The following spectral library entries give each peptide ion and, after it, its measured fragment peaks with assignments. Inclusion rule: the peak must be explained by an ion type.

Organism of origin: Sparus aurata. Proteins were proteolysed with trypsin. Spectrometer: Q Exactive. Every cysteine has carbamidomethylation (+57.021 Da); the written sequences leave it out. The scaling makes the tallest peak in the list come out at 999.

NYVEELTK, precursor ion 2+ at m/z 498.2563
72.081 438 imm. V
74.061 119 imm. T
84.045 177 imm. E-18
84.081 208 imm. K-17
86.097 999 imm. L/I
87.056 165 a1
102.055 305 imm. E
129.102 358 y1-18
130.086 142 y1-17
136.076 638 imm. Y
147.113 325 y1
230.149 46 y2-18
248.160 207 y2
250.118 788 a2
278.113 117 b2
358.160 108 int. VEE
361.244 101 y3
490.286 100 y4
601.318 82 y5-18
619.328 335 y5
718.397 338 y6
Confidence in the match: 99%